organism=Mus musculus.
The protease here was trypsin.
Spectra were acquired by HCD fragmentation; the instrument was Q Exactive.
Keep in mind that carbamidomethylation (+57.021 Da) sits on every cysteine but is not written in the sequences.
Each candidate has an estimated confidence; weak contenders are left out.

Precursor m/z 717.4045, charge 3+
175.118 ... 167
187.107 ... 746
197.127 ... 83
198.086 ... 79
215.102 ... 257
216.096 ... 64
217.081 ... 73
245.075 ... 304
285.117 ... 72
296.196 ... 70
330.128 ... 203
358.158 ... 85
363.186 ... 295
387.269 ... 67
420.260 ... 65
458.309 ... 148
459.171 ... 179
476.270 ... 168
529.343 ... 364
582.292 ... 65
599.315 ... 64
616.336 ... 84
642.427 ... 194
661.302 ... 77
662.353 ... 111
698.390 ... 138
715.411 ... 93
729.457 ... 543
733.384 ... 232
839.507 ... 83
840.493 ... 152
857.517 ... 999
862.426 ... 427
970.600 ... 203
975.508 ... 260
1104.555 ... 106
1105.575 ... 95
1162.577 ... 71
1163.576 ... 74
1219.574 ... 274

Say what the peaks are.
175.118: y1, 197.127: internal-PV, 198.086: internal-NT-H2O, 216.096: internal-NT, 296.196: internal-PVV, 387.269: y3, 420.260: y8-H2O^2, 458.309: y4, 529.343: y5, 582.292: b10-NH3^2, 599.315: b5-NH3, 642.427: y6, 698.390: b6-NH3, 715.411: b6, 729.457: y7, 839.507: y8-H2O, 840.493: y8-NH3, 857.517: y8, 970.600: y9, 1162.577: b10-H2O, 1163.576: b10-NH3

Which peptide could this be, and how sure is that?
- QYKPVVYSNTIQSLAAIVR	99%

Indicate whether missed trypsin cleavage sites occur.
No missed cleavages.